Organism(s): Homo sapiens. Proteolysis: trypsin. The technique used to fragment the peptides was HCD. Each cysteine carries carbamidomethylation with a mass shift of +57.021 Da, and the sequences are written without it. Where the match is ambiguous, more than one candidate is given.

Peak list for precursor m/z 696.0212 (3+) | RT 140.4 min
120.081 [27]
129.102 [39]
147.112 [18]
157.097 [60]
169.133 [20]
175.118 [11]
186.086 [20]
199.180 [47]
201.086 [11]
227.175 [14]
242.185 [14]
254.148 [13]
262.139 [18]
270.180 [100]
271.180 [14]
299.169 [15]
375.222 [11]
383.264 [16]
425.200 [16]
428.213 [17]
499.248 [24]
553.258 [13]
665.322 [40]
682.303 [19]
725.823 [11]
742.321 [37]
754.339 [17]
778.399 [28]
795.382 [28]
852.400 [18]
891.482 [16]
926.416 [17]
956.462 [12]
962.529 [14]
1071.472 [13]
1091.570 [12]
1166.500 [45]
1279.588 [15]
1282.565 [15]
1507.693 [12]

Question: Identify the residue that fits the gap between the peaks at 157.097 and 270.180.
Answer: Observed difference: 113.083. Matching residue: leucine or isoleucine (L/I). Residue mass: 113.084.

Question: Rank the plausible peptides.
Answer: (+43.01)-LILPVGPAGGNQMLEQYDK (99%)

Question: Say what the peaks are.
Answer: y1 = 147.11; y2 = 262.14; y3 = 425.20; y4 = 553.26; y5 = 682.30; y6 = 795.38; y7 = 926.42; y11 = 1282.57; y13++ = 725.82; y14 = 1507.69; y14++ = 754.34; y16++ = 852.40; b1 = 157.10; b2 = 270.18; b3 = 383.26; a1 = 129.10; a2 = 242.19; internal AGG = 186.09; internal IL-CO = 199.18; internal IL = 227.18; internal PVG = 254.15